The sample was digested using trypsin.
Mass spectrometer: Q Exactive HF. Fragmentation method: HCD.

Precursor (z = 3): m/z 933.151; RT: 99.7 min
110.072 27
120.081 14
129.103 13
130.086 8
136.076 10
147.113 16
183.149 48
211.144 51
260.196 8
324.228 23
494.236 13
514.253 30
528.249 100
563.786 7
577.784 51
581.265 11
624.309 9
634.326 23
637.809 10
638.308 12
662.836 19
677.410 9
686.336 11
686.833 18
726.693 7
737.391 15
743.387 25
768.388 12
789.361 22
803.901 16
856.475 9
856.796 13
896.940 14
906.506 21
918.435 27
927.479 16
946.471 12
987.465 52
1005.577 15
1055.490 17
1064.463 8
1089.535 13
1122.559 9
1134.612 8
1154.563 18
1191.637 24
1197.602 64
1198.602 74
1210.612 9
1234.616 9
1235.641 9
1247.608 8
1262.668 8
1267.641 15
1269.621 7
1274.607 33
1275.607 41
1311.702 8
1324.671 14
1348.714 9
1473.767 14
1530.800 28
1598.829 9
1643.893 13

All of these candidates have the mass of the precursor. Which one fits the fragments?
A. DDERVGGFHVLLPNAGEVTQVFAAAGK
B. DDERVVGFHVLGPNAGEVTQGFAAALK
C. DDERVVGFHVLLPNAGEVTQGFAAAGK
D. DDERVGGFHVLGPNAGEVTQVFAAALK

B, i.e. DDERVVGFHVLGPNAGEVTQGFAAALK.

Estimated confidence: 99%
Ions assigned: 110.072 Imm-H, 120.081 Imm-F, 129.103 y1-H2O, 130.086 y1-NH3, 147.113 y1, 260.196 y2, 528.249 b9^2+, 577.784 b10^2+, 634.326 b11^2+, 662.836 b12^2+, 677.410 y7, 737.391 y15^2+, 768.388 b14^2+, 803.901 b15^2+, 896.940 b17^2+, 906.506 y9, 918.435 b8, 927.479 p-NH3^3+, 946.471 b18^2+, 1005.577 y10, 1055.490 b9, 1089.535 b21^2+, 1134.612 y11, 1154.563 b10, 1191.637 y12, 1198.602 b23^2+, 1262.668 y13, 1267.641 b11, 1269.621 b25^2+, 1324.671 b12, 1473.767 y15, 1530.800 y16, 1643.893 y17